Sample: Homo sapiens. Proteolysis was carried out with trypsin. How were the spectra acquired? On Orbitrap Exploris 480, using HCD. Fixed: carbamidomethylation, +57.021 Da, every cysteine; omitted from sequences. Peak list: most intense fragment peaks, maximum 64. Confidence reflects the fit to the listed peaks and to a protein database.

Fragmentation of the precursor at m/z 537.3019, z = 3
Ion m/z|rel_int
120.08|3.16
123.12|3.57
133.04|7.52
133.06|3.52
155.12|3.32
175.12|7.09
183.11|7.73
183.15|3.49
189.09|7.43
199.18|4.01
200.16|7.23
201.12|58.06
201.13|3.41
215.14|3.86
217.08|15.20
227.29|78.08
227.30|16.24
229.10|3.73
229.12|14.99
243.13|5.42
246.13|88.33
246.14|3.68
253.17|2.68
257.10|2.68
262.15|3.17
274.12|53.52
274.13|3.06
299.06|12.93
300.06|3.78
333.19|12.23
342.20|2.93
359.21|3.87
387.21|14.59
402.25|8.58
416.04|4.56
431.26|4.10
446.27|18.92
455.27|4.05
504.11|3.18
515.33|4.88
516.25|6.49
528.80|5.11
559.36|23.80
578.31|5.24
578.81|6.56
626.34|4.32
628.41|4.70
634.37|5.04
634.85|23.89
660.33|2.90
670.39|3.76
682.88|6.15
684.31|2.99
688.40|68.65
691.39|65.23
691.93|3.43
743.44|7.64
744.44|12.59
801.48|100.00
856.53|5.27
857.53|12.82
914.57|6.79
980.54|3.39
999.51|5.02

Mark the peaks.
402.25 -> y3, 660.33 -> y5, 999.51 -> y8, 578.31 -> y9^2, 634.85 -> y10^2, 691.39 -> y11^2, 229.12 -> b2, 342.20 -> b3, 626.34 -> y10-NH3^2, 682.88 -> y11-NH3^2, 201.12 -> a2, 578.81 -> y9^2 13C

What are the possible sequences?
1. DILLRPELEELRN [0.98]

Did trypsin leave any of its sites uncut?
n = 1; after R12.